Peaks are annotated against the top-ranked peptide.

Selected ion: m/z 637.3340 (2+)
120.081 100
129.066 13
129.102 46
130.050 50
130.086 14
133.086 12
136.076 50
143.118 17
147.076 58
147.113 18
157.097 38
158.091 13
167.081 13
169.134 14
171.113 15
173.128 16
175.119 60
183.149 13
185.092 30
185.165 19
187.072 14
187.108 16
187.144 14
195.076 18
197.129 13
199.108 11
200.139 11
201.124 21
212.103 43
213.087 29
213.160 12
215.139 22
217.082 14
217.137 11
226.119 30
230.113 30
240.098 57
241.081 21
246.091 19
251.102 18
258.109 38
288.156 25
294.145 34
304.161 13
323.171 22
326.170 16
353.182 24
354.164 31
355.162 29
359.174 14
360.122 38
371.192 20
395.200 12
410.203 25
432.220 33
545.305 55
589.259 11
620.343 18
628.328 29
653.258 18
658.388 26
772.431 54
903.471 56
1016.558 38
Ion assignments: y1 +K at 147.11, y7 at 903.47, y8 +L at 1016.56, b2 +QE at 258.11, b3 +L at 371.19, b5 +EK at 628.33, y1-H2O at 129.10, y1-NH3 at 130.09, b2-H2O at 240.10, b2-NH3 at 241.08, b3-H2O at 353.18, b3-NH3 at 354.16, a2 at 230.11
Hits: {"QELEKQEELK": 0.90}
PTMs: none | Formula: C54H92N14O21 | Precursor error: -2.1 ppm | Backbone bonds with an ion: 4 of 9 | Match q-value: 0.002 | Protein: Cullin-associated NEDD8-dissociated protein 2 (Cand2, Q6ZQ73) | Protein positions: 1168-1177 | Taxon: Mus musculus | Neutral mass: 1272.653 Da

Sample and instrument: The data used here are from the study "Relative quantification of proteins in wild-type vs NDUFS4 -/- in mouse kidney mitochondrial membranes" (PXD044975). Material from Mus musculus was analysed. Experimental condition: material: kidney mitochondrial membranes; genotype: Ndufs4 knockout (-/-); health: Leigh syndrome model; time: age 4-5 weeks. Protease for the digest: trypsin. Instrument: Q Exactive HF (fragmentation by HCD).